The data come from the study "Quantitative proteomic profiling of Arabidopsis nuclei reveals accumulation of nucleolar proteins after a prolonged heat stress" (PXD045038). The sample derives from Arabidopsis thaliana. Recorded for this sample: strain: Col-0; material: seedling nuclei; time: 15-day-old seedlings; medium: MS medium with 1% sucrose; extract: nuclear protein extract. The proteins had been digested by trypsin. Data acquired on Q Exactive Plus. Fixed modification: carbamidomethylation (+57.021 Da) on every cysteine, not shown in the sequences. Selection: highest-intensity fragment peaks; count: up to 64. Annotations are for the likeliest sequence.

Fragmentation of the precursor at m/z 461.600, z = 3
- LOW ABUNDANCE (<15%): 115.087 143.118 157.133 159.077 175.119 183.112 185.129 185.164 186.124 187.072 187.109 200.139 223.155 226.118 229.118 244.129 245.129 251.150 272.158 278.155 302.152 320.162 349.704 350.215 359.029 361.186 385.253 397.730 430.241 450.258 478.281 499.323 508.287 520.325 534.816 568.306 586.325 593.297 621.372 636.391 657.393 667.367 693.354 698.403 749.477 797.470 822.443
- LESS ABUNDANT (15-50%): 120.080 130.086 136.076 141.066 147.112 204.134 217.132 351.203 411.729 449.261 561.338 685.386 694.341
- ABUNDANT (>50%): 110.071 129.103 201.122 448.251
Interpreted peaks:
147.112 → y1
204.134 → y2
351.203 → y3
448.251 → y4
561.338 → y5
698.403 → y6
349.704 → y6++
797.470 → y7
534.816 → y10++
187.072 → b2
586.325 → b6
685.386 → b7
822.443 → b8
411.729 → b8++
129.103 → y1-H2O
130.086 → y1-NH3
186.124 → y2-H2O
187.109 → y2-NH3
568.306 → b6-H2O
667.367 → b7-H2O
508.287 → b10-NH3++
159.077 → a2
657.393 → a7
217.132 → int PF-CO
223.155 → int HI-CO
244.129 → int DK
245.129 → int PF
251.150 → int HI
272.158 → int TGI
302.152 → int PFG
110.071 → Imm-H
120.080 → Imm-F
Possible identities:
1. ADKTGIVHIPFGK, 99%
Modified residues: none | Molecular formula: C64H103N17O17 | Theoretical neutral mass: 1381.7718 Da | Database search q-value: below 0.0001